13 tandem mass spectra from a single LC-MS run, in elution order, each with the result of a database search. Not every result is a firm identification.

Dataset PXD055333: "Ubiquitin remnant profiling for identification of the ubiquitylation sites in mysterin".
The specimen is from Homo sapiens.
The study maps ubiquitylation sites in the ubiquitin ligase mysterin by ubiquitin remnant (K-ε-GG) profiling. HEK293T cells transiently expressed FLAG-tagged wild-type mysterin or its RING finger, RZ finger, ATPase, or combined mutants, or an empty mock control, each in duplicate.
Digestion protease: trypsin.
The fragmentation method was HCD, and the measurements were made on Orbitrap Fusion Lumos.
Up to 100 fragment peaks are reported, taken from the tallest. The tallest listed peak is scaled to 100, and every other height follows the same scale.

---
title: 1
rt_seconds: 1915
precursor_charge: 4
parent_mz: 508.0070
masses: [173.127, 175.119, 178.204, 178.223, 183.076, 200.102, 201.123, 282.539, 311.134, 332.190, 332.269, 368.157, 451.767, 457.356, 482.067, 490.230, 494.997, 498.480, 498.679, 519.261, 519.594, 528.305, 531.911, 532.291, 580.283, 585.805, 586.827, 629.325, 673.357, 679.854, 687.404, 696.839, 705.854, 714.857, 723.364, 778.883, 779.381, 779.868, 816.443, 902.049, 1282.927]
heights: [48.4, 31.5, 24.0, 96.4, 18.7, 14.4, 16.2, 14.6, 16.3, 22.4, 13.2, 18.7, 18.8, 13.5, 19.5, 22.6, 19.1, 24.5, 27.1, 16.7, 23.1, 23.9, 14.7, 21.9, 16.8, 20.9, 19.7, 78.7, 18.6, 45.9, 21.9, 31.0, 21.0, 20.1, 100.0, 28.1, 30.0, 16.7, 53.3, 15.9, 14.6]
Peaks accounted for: y3 332.190, y5 528.305, y9++ 585.805, y10++ 629.325, y11++ 679.854, y12++ 723.364, b2 200.102, y12-NH3++ 714.857, y13-NH3++ 778.883, b2-NH3 183.076, b3-NH3 311.134, b4-NH3 368.157, y13-NH3++ 13C 779.381
ID: QAQGAQSTSDEK(gg)RPVGQK, probability 90%
Modifications: a diglycine remnant of ubiquitin on K12; Theoretical neutral mass: 2027.9984 Da; Bonds covered: 7 of 17

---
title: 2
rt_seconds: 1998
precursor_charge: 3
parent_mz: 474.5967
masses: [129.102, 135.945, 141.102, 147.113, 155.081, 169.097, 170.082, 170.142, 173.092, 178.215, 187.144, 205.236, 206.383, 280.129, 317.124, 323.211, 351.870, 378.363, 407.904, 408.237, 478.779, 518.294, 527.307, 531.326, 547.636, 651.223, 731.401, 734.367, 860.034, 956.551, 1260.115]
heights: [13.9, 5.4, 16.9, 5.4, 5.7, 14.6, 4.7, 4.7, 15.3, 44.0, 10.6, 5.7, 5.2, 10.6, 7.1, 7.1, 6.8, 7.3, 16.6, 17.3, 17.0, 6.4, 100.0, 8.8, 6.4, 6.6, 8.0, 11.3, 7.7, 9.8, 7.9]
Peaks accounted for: y1 147.113, y4 531.326, y6 731.401, y8 956.551, y8++ 478.779, y9++ 527.307, y11+++ 407.904, y1-H2O 129.102, b3-H2O 280.129, a2 173.092, int AP-CO 141.102, int AP 169.097, int PPK 323.211, y11+++ 13C 408.237
ID: EAPAPPKAEAK(gg)AK, probability 90%
Modifications: a diglycine remnant of ubiquitin on K11; Theoretical neutral mass: 1420.7674 Da; Bonds covered: 6 of 12

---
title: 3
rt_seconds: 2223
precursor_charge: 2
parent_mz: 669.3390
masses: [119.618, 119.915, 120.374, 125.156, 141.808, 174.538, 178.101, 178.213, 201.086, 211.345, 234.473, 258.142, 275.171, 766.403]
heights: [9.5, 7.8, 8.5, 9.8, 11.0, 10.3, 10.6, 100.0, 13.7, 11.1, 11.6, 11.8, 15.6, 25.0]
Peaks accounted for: y2 275.171, y6 766.403, b2 201.086, y2-NH3 258.142
ID: AEEK(gg)SYQLQK, probability 90%
Modifications: a diglycine remnant of ubiquitin on K4; Theoretical neutral mass: 1336.6623 Da; Bonds covered: 3 of 9

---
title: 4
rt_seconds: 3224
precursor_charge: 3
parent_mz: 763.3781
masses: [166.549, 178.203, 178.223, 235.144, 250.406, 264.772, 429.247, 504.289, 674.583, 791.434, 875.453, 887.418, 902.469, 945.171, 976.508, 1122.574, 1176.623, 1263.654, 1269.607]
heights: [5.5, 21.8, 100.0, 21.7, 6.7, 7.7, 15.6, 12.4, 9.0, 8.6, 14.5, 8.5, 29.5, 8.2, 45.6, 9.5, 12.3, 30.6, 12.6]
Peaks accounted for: y6 791.434, y9 1122.574, y10 1269.607, y7-H2O 902.469
ID: ATQFTGATGAIM(ox)TTETTK(gg)TAR, probability 60%

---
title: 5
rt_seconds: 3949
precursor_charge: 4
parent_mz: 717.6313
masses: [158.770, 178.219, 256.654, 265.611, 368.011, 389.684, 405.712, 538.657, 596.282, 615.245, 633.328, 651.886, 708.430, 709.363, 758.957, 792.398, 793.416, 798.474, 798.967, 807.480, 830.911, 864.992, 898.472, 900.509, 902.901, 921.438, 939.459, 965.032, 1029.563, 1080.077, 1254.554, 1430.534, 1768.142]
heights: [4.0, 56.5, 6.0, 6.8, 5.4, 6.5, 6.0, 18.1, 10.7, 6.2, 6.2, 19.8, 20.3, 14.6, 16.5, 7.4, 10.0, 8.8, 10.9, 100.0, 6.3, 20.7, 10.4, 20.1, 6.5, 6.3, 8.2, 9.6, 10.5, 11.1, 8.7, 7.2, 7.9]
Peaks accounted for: y10++ 651.886, y11++ 708.430, y12++ 758.957, y13++ 807.480, y13+++ 538.657, y14++ 864.992, y15++ 900.509, y16++ 965.032, y17++ 1029.563, y18++ 1080.077, b6 596.282, b7 709.363, b8++ 405.712, b9 939.459, b12 1254.554, b24+++ 898.472, y13-H2O++ 798.474, y13-NH3++ 798.967, b8-H2O 792.398, b9-H2O 921.438
ID: THSVNGITEEADPTIYSGK(gg)VIRPLR, probability 90%
Modifications: a diglycine remnant of ubiquitin on K19; Theoretical neutral mass: 2866.4937 Da; Bonds covered: 11 of 24

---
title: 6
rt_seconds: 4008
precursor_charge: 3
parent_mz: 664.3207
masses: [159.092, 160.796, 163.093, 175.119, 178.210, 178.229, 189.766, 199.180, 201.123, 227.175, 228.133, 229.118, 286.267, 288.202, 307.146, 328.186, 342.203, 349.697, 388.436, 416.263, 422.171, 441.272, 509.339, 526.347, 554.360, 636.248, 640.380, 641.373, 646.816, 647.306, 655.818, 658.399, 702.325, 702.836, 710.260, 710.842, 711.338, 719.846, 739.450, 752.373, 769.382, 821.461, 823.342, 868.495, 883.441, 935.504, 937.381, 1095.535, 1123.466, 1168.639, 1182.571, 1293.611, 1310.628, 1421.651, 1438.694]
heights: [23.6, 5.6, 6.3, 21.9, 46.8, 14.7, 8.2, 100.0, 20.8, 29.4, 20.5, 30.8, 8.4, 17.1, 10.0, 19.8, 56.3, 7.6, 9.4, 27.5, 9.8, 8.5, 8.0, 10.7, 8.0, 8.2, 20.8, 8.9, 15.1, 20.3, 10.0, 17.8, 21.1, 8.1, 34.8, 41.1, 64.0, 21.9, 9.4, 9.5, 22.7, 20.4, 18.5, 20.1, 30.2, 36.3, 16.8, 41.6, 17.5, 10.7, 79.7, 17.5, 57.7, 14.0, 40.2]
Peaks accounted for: y2 307.146, y3 422.171, y5 710.260, y6 823.342, y7 937.381, y8 1123.466, b5 640.380, b6 739.450, b7 868.495, Imm-W 159.092
ID: K(gg)ALVNVEWNIC(cam)QDC(cam)K, probability 90%
Modifications: a diglycine remnant of ubiquitin on K1, carbamidomethylation on C11 and carbamidomethylation on C14; Theoretical neutral mass: 1989.9401 Da; Bonds covered: 8 of 14

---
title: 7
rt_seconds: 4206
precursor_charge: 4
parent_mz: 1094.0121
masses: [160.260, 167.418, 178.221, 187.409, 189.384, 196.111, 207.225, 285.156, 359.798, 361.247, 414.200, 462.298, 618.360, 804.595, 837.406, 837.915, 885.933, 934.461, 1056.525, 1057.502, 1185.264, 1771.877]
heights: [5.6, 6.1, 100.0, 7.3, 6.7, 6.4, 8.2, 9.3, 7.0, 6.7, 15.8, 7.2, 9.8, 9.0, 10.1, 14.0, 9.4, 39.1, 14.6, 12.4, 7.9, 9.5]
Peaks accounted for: y4 618.360, y8 1056.525, y13++ 837.406, y14++ 885.933, y15++ 934.461, b5 414.200, y13++ 13C 837.915
ID: AAEAAASAYYNPGNPHNVYMPTSQPPPPPYYPPEDKK(gg)TQ, probability 30% or AAEAAASAYYNPGNPHNVYMPTSQPPPPPYYPPEDK(gg)KTQ, probability 30%
The doubt is over which residue is modified.

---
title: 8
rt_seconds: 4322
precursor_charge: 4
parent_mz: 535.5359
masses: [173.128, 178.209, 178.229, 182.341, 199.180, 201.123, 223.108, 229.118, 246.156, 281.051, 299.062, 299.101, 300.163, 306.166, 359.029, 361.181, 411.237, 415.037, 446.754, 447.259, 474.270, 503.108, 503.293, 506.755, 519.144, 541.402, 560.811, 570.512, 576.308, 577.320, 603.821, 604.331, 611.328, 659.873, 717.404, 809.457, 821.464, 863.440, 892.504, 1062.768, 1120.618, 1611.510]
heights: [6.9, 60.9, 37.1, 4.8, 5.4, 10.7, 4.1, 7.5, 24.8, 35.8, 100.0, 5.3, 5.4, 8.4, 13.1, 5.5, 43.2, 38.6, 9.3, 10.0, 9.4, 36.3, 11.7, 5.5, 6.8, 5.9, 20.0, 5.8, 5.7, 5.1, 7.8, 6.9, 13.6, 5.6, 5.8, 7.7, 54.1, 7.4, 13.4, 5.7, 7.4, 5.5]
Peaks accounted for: y2 246.156, y3 361.181, y4 474.270, y5 611.328, y5++ 306.166, y7 821.464, y7++ 411.237, y8 892.504, y8++ 446.754, y9++ 503.293, y10 1120.618, y10++ 560.811, y12++ 659.873, y14++ 809.457, y8++ 13C 447.259
ID: AAESYGK(gg)VVDLAPLHLDAR, probability 99%
Modifications: a diglycine remnant of ubiquitin on K7; Theoretical neutral mass: 2138.1120 Da; Bonds covered: 10 of 18

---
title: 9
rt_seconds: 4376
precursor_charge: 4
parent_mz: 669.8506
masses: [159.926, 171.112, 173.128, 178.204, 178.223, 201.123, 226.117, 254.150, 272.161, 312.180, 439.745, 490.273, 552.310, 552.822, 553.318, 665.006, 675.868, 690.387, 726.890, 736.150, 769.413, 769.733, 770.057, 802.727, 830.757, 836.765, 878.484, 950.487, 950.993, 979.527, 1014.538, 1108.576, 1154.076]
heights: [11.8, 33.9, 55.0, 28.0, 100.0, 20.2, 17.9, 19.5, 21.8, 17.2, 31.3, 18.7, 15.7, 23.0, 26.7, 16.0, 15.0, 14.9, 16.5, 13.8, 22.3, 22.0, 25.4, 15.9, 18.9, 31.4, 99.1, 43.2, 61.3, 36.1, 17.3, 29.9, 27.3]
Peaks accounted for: y2 312.180, y4 553.318, y7 878.484, y7++ 439.745, y8 979.527, y8++ 490.273, y9 1108.576, y10++ 675.868, y15++ 950.487, y16++ 1014.538, b2 171.112, b3 272.161, b3-H2O 254.150, int VT-CO 173.128, int VT 201.123, y15++ 13C 950.993
ID: AVTVYDKPASFFK(gg)ETPLDLQHR, probability 90%
Modifications: a diglycine remnant of ubiquitin on K13; Theoretical neutral mass: 2675.3707 Da; Bonds covered: 10 of 21

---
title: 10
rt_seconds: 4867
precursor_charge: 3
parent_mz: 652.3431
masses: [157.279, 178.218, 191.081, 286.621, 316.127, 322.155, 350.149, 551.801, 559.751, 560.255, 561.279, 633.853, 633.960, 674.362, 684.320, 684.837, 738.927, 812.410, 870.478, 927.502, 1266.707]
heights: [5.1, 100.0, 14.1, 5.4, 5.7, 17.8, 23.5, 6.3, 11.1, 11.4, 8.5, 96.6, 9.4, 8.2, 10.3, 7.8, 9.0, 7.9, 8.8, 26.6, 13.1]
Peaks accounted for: y4 561.279, y5 674.362, y7 870.478, y8 927.502, y10 1266.707, y10++ 633.853, y12++ 738.927, b2 350.149, a2 322.155, int WE 316.127
ID: YWEPIPK(gg)GPVLWEAR, probability 99%
Modifications: a diglycine remnant of ubiquitin on K7; Theoretical neutral mass: 1954.0101 Da; Bonds covered: 7 of 14

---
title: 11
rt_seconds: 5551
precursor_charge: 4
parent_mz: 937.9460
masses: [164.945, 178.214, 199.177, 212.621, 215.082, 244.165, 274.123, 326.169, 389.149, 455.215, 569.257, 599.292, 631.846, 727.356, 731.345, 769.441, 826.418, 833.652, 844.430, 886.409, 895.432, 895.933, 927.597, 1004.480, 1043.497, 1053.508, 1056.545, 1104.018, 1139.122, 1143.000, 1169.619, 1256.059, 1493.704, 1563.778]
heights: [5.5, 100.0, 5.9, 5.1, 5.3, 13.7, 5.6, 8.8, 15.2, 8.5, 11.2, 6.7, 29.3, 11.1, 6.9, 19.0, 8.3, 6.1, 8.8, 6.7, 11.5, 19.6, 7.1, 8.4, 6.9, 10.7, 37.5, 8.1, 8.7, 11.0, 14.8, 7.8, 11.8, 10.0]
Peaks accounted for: y2 244.165, y5 769.441, y8 1056.545, y9 1169.619, y12 1563.778, y14++ 895.432, b2 274.123, b3 389.149, b7 731.345, b8 844.430, b8-H2O 826.418, int PLD 326.169, int PLDE 455.215, int PLDEN 569.257, y14++ 13C 895.933
ID: IC(cam)DVGVSLPLDENMTVTDPEAC(cam)YIGTEPWK(gg)PK, probability 90%
Modifications: carbamidomethylation on C2, carbamidomethylation on C22 and a diglycine remnant of ubiquitin on K30; Theoretical neutral mass: 3747.7470 Da; Bonds covered: 10 of 31

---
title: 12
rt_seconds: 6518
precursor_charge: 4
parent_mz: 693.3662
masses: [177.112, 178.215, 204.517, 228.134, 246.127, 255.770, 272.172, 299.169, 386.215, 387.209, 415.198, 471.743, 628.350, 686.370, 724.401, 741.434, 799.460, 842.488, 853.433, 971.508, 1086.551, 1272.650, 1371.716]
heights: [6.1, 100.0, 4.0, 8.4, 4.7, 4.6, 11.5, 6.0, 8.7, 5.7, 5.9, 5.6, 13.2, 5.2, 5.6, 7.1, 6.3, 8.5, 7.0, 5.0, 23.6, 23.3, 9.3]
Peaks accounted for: y2 272.172, y3 386.215, y4 628.350, y5 741.434, y6 842.488, y7 971.508, y8 1086.551, y10 1272.650, y11 1371.716, y11++ 686.370, y13++ 799.460, b2 228.134, b3 299.169, b8-H2O 724.401, b9-H2O 853.433
ID: INALTAASEAAC(cam)LIVSVDETIK(gg)NPR, probability 99%
Modifications: carbamidomethylation on C12 and a diglycine remnant of ubiquitin on K22; Theoretical neutral mass: 2769.4331 Da; Bonds covered: 12 of 24

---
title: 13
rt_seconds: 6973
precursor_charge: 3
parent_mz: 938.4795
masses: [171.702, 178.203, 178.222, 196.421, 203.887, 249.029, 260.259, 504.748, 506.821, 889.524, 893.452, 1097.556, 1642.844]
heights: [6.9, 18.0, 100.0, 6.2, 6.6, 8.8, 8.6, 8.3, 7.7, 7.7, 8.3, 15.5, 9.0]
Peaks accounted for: y7 893.452, y9 1097.556, y14 1642.844
ID: MQQIEEVSILFADIVGFTK(gg)MSANK, probability 55% or MQQIEEVSILFADIVGFTKMSANK(gg), probability 5%
The doubt is over which residue is modified.